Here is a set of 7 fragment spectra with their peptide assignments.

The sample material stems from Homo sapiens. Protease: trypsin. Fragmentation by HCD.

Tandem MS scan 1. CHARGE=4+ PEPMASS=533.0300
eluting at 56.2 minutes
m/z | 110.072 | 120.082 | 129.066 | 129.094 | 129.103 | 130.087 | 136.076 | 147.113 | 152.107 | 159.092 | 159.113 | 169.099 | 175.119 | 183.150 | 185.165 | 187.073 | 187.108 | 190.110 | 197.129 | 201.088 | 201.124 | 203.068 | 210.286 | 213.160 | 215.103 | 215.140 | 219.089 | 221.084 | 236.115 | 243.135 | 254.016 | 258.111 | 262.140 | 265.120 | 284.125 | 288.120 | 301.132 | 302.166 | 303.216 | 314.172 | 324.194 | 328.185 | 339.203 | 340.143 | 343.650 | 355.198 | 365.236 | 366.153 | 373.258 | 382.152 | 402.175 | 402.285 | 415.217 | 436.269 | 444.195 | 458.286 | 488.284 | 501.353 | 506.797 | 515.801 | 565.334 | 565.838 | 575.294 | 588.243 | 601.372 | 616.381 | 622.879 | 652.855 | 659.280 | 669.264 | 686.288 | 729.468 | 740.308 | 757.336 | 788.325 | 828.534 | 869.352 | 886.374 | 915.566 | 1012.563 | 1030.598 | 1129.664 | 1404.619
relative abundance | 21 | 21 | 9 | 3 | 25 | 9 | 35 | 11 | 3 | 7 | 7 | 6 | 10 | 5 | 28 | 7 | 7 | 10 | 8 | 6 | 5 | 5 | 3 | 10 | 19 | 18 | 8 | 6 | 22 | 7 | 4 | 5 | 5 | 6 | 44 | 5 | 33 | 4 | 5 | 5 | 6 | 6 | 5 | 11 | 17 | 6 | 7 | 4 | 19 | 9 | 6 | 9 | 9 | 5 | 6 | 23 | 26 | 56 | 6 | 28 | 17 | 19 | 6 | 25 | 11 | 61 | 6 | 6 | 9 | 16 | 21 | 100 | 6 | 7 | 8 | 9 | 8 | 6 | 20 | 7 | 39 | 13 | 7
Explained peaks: 147.113 [y1] | 303.216 [y2] | 402.285 [y3] | 501.353 [y4] | 616.381 [y5] | 729.468 [y6] | 365.236 [y6++] | 828.534 [y7] | 915.566 [y8] | 458.286 [y8++] | 1030.598 [y9] | 515.801 [y9++] | 1129.664 [y10] | 565.334 [y10++] | 129.103 [y1-H2O] | 130.087 [y1-NH3] | 506.797 [y9-H2O++] | 219.089 [b2-H2O] | 382.152 [b3-H2O] | 669.264 [b6-H2O] | 740.308 [b7-H2O] | 869.352 [b8-H2O] | 129.066 [GA internal] | 159.113 [SV-CO internal] | 169.099 [SV-H2O internal] | 185.165 [LV-CO internal] | 187.073 [EG internal] | 187.108 [SV internal] | 201.088 [AE internal] | 203.068 [DS internal] | 213.160 [LV internal] | 215.103 [VD internal] | 215.140 [EL-CO internal] | 243.135 [EL internal] | 258.111 [EGA internal] | 265.120 [YT internal] | 288.120 [TEG internal] | 301.132 [HY internal] | 314.172 [AEL internal] | 110.072 [immonium H] | 136.076 [immonium Y] | 565.838 [y10++ iso1]
Candidates, best first:
1. (+42.01)-GHYTEGAELVDSVLDVVRK (99%)

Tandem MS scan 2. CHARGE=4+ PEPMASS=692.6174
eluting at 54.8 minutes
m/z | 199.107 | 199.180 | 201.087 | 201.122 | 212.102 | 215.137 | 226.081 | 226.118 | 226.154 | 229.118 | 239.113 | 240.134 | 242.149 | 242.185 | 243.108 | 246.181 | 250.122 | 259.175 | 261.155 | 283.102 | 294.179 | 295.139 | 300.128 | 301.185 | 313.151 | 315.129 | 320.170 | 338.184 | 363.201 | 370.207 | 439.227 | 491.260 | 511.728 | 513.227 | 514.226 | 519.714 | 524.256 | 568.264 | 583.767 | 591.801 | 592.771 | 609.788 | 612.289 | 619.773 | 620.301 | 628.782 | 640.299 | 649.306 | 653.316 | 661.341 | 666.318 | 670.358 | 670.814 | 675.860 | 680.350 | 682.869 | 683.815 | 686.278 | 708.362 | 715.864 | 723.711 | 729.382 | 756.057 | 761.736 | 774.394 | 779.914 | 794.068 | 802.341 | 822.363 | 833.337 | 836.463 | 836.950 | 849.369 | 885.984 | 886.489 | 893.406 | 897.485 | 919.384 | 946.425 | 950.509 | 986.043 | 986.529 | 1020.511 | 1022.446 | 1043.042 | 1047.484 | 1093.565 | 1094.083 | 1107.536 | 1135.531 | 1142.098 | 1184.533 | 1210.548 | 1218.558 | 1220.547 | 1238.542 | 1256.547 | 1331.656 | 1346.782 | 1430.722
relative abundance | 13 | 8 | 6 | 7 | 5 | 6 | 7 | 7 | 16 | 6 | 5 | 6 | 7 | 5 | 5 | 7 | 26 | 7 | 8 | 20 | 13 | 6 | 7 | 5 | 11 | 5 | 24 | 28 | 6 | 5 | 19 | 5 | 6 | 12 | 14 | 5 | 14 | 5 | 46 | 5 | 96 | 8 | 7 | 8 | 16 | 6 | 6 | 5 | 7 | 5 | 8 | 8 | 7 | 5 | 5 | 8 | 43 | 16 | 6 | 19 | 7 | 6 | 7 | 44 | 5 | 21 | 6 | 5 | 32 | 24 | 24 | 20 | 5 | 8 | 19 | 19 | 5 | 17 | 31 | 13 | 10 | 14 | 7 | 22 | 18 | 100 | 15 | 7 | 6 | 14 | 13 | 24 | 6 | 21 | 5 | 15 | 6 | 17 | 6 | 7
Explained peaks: 246.181 [y2] | 491.260 [y4] | 620.301 [y5] | 822.363 [y7] | 524.256 [y9++] | 1218.558 [y11] | 609.788 [y11++] | 1331.656 [y12] | 1430.722 [y13] | 715.864 [y13++] | 779.914 [y14++] | 836.463 [y15++] | 885.984 [y16++] | 950.509 [y17++] | 1043.042 [y19++] | 1093.565 [y20++] | 729.382 [y20+++] | 1142.098 [y21++] | 761.736 [y21+++] | 242.149 [b3] | 370.207 [b4] | 295.139 [NPT-H2O internal] | 300.128 [GQN internal] | 313.151 [NPT internal] | 315.129 [NAE internal] | 513.227 [PTNAE internal] | 514.226 [PTNAE internal iso1] | 886.489 [y16++ iso1]
Candidates, best first:
1. ALGQNPTNAEVLKVLGNPKSDEMNVK at M+1 (90%)

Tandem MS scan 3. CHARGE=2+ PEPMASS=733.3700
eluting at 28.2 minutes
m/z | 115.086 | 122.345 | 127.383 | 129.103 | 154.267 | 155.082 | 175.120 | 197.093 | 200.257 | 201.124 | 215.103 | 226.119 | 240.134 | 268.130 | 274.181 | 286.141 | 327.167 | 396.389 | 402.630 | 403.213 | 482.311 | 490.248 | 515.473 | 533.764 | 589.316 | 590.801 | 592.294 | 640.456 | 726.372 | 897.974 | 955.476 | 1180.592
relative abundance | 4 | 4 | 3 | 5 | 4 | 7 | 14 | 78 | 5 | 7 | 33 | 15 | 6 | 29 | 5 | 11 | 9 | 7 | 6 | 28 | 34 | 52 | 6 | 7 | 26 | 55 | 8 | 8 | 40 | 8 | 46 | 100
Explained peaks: 175.120 [y1] | 403.213 [y3] | 490.248 [y4] | 589.316 [y5] | 726.372 [y6] | 955.476 [y8] | 1180.592 [y10] | 590.801 [y10++] | 215.103 [b2] | 286.141 [b3] | 533.764 [y9-NH3++] | 197.093 [b2-H2O] | 268.130 [b3-H2O] | 226.119 [PQ internal] | 327.167 [PQT internal]
Candidates, best first:
1. (+42.01)-ATAPQTQHVSPMR (99%)

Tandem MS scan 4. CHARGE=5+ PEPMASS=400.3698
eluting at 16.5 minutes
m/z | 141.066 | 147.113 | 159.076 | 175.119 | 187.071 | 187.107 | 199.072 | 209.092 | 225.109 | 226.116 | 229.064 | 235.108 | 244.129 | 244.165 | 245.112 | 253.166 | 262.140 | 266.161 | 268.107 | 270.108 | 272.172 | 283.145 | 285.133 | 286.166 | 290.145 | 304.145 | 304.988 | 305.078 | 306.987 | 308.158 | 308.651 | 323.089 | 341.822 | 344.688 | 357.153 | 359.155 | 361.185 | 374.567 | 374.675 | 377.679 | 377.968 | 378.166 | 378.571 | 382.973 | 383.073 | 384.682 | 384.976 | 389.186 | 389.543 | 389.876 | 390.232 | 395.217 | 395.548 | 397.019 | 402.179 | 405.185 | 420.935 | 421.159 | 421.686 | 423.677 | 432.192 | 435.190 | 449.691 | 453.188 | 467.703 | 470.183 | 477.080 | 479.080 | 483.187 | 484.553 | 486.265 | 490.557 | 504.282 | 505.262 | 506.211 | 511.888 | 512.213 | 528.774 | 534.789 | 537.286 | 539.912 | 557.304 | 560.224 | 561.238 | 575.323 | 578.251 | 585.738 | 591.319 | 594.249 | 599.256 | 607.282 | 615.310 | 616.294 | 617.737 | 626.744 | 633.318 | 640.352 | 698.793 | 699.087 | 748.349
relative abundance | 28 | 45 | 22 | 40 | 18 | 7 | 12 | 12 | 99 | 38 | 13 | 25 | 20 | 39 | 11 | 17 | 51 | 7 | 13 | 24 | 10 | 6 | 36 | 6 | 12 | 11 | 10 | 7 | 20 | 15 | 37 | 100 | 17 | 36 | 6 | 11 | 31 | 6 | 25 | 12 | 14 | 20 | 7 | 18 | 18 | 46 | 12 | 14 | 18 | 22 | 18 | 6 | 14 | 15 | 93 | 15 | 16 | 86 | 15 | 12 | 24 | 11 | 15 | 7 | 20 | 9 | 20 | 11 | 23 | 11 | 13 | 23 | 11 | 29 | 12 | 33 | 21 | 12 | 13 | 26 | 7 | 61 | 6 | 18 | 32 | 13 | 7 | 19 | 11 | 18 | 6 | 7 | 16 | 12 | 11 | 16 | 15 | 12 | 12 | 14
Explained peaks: 147.113 [y1] | 262.140 [y2] | 390.232 [y3] | 505.262 [y4] | 633.318 [y5] | 748.349 [y6] | 374.675 [y6++] | 432.192 [y7++] | 698.793 [y11++] | 511.888 [y12+++] | 599.256 [y14+++] | 244.129 [y2-H2O] | 245.112 [y2-NH3] | 187.107 [y3-NH3++] | 615.310 [y5-H2O] | 616.294 [y5-NH3] | 308.158 [y5-H2O++] | 308.651 [y5-NH3++] | 423.677 [y7-NH3++] | 357.153 [b6-NH3++] | 421.686 [b7-NH3++] | 359.155 [DKD internal]
Candidates, best first:
1. MADFHKEEM(+15.99)DDQDKDK (90%)
2. M(+15.99)ADFHKEEMDDQDKDK (5%)

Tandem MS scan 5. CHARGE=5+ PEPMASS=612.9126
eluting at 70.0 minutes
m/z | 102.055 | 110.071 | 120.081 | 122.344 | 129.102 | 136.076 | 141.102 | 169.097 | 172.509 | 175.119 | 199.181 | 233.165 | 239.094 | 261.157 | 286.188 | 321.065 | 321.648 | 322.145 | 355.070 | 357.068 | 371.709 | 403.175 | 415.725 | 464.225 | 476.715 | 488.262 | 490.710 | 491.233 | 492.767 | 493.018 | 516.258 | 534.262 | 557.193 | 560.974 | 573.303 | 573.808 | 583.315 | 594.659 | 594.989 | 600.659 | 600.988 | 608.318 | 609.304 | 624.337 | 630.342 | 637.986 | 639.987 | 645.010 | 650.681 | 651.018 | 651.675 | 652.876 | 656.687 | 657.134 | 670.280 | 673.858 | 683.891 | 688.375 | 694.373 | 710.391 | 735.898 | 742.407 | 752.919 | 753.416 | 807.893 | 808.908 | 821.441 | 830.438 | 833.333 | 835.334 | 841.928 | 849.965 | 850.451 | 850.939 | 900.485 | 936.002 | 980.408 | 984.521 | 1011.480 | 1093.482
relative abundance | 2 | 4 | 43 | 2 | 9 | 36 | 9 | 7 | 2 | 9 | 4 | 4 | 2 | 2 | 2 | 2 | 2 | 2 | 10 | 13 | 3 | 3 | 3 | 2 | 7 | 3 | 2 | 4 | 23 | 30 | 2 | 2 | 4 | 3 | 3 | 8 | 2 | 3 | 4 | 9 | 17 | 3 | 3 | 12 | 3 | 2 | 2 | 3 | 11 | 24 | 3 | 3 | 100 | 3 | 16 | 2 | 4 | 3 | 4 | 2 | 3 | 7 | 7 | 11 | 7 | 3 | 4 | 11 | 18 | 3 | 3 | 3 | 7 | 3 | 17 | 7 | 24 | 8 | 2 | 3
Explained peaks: 175.119 [y1] | 752.919 [y12++] | 821.441 [y13++] | 849.965 [y14++] | 900.485 [y15++] | 600.659 [y15+++] | 936.002 [y16++] | 624.337 [y16+++] | 984.521 [y17++] | 656.687 [y17+++] | 694.373 [y18+++] | 557.193 [b4] | 670.280 [b5] | 833.333 [b6] | 980.408 [b7] | 490.710 [b7++] | 1093.482 [b8] | 286.188 [y2-NH3] | 609.304 [prec-H2O^5] | 141.102 [PA-CO internal] | 169.097 [PA internal] | 464.225 [PATGH internal] | 102.055 [immonium E] | 110.071 [immonium H] | 120.081 [immonium F] | 136.076 [immonium Y] | 600.988 [y15+++ iso1] | 753.416 [y12++ iso1]
Candidates, best first:
1. VHC(+57.02)C(+57.02)LYFIPATGHSLRPLDIEFMKR (90%)

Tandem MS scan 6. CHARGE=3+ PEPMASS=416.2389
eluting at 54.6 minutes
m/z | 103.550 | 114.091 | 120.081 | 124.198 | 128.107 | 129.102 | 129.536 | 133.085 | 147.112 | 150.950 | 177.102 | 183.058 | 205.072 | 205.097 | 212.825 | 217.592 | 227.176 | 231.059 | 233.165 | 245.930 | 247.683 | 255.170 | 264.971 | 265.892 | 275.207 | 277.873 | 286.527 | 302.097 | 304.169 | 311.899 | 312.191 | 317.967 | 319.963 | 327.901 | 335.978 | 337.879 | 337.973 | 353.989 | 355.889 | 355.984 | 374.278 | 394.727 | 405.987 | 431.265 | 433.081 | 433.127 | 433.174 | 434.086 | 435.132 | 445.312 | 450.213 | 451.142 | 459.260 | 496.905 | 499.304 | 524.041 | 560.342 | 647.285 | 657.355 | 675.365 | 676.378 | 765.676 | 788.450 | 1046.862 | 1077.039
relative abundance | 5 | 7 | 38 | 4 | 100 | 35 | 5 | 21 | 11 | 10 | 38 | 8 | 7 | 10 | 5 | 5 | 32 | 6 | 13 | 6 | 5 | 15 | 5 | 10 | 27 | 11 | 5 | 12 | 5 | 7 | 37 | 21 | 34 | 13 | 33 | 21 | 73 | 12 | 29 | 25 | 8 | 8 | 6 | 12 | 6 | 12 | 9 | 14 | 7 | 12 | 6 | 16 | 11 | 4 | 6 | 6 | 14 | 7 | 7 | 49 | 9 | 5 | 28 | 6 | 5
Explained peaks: 147.112 [y1] | 275.207 [y2] | 374.278 [y3] | 445.312 [y4] | 560.342 [y5] | 675.365 [y6] | 788.450 [y7] | 394.727 [y7++] | 255.170 [b2] | 312.191 [b3] | 459.260 [b4] | 129.102 [y1-H2O] | 657.355 [y6-H2O] | 128.107 [a1] | 227.176 [a2] | 431.265 [a4] | 302.097 [DDA internal] | 120.081 [immonium F]
Candidates, best first:
1. (+42.01)-LVGFIDDAVKK (99%)

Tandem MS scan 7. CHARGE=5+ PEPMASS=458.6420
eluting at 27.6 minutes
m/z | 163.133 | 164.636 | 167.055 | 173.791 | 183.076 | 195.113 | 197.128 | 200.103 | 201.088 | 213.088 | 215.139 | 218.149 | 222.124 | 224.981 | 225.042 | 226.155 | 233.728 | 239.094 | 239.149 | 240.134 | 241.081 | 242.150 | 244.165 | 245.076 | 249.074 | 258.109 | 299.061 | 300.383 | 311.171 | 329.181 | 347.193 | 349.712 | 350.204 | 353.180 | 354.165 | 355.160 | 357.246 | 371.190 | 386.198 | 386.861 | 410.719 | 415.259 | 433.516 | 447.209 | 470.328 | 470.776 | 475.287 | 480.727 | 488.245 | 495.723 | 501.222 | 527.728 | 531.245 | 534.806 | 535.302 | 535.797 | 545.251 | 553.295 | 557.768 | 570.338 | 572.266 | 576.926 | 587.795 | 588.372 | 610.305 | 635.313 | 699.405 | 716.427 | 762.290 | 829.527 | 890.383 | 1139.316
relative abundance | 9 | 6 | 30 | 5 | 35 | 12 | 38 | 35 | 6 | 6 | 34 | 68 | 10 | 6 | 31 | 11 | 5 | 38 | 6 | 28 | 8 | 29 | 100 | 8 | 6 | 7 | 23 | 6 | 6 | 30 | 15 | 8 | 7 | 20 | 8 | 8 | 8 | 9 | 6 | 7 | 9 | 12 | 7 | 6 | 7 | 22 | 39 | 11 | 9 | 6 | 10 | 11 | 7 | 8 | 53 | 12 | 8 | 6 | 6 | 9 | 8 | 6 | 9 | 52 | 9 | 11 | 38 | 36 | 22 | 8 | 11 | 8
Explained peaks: 218.149 [y2] | 347.193 [y3] | 475.287 [y4] | 588.372 [y5] | 716.427 [y6] | 415.259 [y7++] | 200.103 [b2] | 572.266 [b5] | 480.727 [b8++] | 545.251 [b9++] | 329.181 [y3-H2O] | 699.405 [y6-NH3] | 349.712 [y6-H2O++] | 350.204 [y6-NH3++] | 470.776 [y8-H2O++] | 534.806 [y9-H2O++] | 535.302 [y9-NH3++] | 183.076 [b2-NH3] | 311.171 [b3-NH3] | 201.088 [EA internal] | 242.150 [IQ internal] | 245.076 [DE internal] | 258.109 [QE internal] | 353.180 [EIQ-H2O internal] | 371.190 [EIQ internal]
Candidates, best first:
1. AQKDEEKMEIQEIQLKEAK at M+1 (90%)